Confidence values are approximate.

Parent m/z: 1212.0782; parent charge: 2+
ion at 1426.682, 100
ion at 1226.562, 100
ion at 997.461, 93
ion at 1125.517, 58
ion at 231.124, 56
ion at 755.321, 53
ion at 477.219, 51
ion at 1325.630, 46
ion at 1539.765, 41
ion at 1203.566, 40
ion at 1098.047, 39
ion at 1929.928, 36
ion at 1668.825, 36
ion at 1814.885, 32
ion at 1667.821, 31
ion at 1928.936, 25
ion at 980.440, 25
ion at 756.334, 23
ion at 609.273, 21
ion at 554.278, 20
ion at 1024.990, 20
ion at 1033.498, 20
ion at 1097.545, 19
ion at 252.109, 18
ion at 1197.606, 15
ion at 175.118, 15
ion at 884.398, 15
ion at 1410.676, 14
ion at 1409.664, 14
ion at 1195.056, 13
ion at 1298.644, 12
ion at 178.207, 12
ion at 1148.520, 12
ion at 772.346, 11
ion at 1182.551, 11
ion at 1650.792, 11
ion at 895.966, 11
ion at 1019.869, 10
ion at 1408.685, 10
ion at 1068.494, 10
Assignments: 175.118 y(1) +R, 554.278 y(4) +HNQ, 772.346 y(5) +W[+31.9898], 997.461 y(7) +PQ, 1068.494 y(8) +A, 1125.517 y(9) +G, 1226.562 y(10) +T, 1325.630 y(11) +V, 1539.765 y(13) +LT, 1667.821 y(14) +Q, 1814.885 y(15) +F, 1928.936 y(16) +N, 1033.498 y(17) 2+ +H, 1097.545 y(18) 2+ +K, 609.273 b(5), 756.334 b(6) +F, 884.398 b(7) +Q, 1197.606 b(10) +LTV, 1298.644 b(11) +T, 755.321 y(5)-NH3, 1650.792 y(14)-NH3, 1024.990 y(17)-NH3 2+, 477.219 b(4)-H2O, 1408.685 b(13)-H2O, 1409.664 b(13)-NH3, 1203.566 prec-NH3 2+, 252.109 internal HN, 1098.047 y(18) 2+ isotope, 1410.676 b(13)-NH3 isotope, 1668.825 y(14) isotope, 1929.928 y(16) isotope
Rank 1: NDKHNFQLTVTGAPQW[+31.9898]HNQR (0.90)
Calculated monoisotopic mass: 2422.1527 Da; Mass error: -4.5 ppm; Matched intensity: 79%; Bond coverage: 14 of 19; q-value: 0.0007; Source protein: SusC-like TonB-dependent receptor (Fjoh_0736, A5FLZ8); Measured neutral mass: 2422.142 Da

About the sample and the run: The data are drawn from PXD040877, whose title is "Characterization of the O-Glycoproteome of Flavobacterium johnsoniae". Species: Flavobacterium johnsoniae UW101. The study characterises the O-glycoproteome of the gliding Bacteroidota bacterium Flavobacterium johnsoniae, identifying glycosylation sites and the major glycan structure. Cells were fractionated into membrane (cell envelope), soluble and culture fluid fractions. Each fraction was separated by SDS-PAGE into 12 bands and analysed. Recorded for this sample: strain: UW101; extract: SDS-PAGE gel bands, trypsin digest. The peptides result from digestion with trypsin. For these measurements the instrument was Orbitrap Fusion Lumos.